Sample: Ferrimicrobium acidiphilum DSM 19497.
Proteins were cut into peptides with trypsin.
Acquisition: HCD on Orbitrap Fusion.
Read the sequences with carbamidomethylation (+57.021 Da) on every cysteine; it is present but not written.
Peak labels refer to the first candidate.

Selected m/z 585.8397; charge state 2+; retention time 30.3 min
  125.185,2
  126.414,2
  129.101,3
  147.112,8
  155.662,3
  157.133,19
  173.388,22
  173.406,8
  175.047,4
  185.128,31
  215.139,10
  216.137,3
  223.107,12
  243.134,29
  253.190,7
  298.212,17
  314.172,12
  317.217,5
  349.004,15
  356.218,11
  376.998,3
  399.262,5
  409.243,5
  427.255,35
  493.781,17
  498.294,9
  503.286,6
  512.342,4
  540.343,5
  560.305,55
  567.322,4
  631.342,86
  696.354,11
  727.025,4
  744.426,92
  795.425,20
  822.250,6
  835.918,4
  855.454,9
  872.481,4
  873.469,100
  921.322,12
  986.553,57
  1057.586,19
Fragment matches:
147.112: y1+
317.217: y3+
503.286: y5+
560.305: y6+
631.342: y7+
744.426: y8+
873.469: y9+
986.553: y10+
493.781: y10++
1057.586: y11+
185.128: b2+
298.212: b3+
427.255: b4+
540.343: b5+
129.101: y1-H2O+
855.454: y9-H2O+
409.243: b4-H2O+
157.133: a2+
399.262: a4+
512.342: a5+
215.139: internal IE-CO
243.134: internal IE
314.172: internal AIE
356.218: internal IEL
Peptide call: LAIELAGGEAVK
Probability correct: 99%
Lower-ranked matches: -
Explained intensity: 80%
Cleavages seen: 9 of 11
Protein match: HTH-type transcriptional activator CmpR (cmpR1, A0A0D8FX75)
Taxon: Ferrimicrobium acidiphilum
Measured neutral mass: 1169.665 Da
Order taken from the database: G8-E9, A10-V11